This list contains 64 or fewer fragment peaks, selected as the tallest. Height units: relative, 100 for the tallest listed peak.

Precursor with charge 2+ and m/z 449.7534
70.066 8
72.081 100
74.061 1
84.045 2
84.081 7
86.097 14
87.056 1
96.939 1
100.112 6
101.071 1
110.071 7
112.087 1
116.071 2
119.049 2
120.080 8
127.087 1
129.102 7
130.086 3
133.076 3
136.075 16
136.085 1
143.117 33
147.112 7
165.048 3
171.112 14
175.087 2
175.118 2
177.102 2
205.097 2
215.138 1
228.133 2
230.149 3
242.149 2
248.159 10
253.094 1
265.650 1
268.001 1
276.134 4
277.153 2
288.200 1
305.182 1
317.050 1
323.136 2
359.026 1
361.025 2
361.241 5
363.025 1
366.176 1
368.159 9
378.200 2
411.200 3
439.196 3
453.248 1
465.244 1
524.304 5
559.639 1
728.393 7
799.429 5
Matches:
  VAGFYLTK, probability 99%
Mods: none
Precursor mass error: -4.2 ppm
Cleavages seen: 7 of 7
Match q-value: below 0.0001
Organism: Nitrospira moscoviensis
Measured neutral mass: 897.492 Da
Peak assignments: 147.112 = y(1) | 248.159 = y(2) | 361.241 = y(3) | 524.304 = y(4) | 728.393 = y(6) | 799.429 = y(7) | 171.112 = b(2) | 228.133 = b(3) | 129.102 = y(1)-H2O | 130.086 = y(1)-NH3 | 230.149 = y(2)-H2O | 143.117 = a(2) | 177.102 = internal GF-CO | 205.097 = internal GF | 215.138 = internal LT | 276.134 = internal AGF | 277.153 = internal YL | 368.159 = internal GFY | 378.200 = internal YLT | 439.196 = internal AGFY | 72.081 = Imm-V | 74.061 = Imm-T | 84.081 = Imm-K-NH3 | 86.097 = Imm-L/I | 120.080 = Imm-F | 136.075 = Imm-Y

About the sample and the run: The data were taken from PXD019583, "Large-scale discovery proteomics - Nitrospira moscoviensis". Biological source: Nitrospira moscoviensis. Recorded for this sample: run type: fraction series; strain: M-1; genome: NZ_CP011801.1; material: cells; medium: NOB mineral salts medium with nitrite; setting: membrane bioreactor, steady state; extract: soluble protein fraction, high pH reversed-phase fractionated; fraction: high pH fraction 8. The proteins were cleaved with trypsin. Data were collected on Q Exactive.